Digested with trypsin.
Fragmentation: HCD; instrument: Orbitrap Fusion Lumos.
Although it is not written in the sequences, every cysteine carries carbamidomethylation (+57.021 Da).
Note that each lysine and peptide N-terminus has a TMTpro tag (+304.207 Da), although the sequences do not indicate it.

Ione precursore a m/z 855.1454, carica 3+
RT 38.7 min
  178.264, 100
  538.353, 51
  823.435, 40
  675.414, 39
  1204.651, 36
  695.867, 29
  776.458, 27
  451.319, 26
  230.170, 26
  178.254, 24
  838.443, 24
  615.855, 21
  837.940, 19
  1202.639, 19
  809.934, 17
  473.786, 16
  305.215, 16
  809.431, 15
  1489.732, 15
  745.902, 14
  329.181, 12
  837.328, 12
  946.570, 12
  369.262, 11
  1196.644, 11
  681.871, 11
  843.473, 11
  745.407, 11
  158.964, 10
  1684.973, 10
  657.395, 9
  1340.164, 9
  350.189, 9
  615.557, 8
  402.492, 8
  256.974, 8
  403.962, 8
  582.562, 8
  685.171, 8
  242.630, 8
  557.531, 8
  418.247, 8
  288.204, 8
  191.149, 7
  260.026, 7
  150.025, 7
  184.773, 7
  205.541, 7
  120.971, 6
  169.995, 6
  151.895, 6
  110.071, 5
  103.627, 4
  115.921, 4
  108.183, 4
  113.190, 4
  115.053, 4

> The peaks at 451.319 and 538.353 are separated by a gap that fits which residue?
A residue mass of 87.032, that of serine (S), matches the observed gap of 87.034.

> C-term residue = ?
Lysine, symbol K.

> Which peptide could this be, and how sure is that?
KYNTDCVQGLTHSK (0.99)

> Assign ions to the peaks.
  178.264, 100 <unknown>
  538.353, 51 <y2>
  823.435, 40 <unknown>
  675.414, 39 <y3>
  1204.651, 36 <unknown>
  695.867, 29 <b6++>
  776.458, 27 <y4>
  451.319, 26 <y1>
  230.170, 26 <unknown>
  178.254, 24 <unknown>
  838.443, 24 <b9++ M+1>
  615.855, 21 <b5++>
  837.940, 19 <b9++>
  1202.639, 19 <unknown>
  809.934, 17 <b8++ M+1>
  473.786, 16 <y6++>
  305.215, 16 <whole tag>
  809.431, 15 <b8++>
  1489.732, 15 <unknown>
  745.902, 14 <b7++ M+1>
  329.181, 12 <unknown>
  837.328, 12 <unknown>
  946.570, 12 <y6>
  369.262, 11 <b1++>
  1196.644, 11 <unknown>
  681.871, 11 <unknown>
  843.473, 11 <unknown>
  745.407, 11 <b7++>
  158.964, 10 <unknown>
  1684.973, 10 <unknown>
  657.395, 9 <y3-H2O>
  1340.164, 9 <unknown>
  350.189, 9 <unknown>
  615.557, 8 <unknown>
  402.492, 8 <unknown>
  256.974, 8 <unknown>
  403.962, 8 <unknown>
  582.562, 8 <unknown>
  685.171, 8 <unknown>
  242.630, 8 <unknown>
  557.531, 8 <unknown>
  418.247, 8 <unknown>
  288.204, 8 <unknown>
  191.149, 7 <unknown>
  260.026, 7 <unknown>
  150.025, 7 <unknown>
  184.773, 7 <unknown>
  205.541, 7 <unknown>
  120.971, 6 <unknown>
  169.995, 6 <unknown>
  151.895, 6 <unknown>
  110.071, 5 <imm(H)>
  103.627, 4 <unknown>
  115.921, 4 <unknown>
  108.183, 4 <unknown>
  113.190, 4 <unknown>
  115.053, 4 <unknown>

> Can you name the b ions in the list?
b1, b5, b6, b7, b8 and b9.

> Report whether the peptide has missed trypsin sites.
1 altogether: after K1.

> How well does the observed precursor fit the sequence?
The error is +3.8 ppm, given a calculated m/z of 855.1421.

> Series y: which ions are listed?
y1, y2, y3, y4 and y6.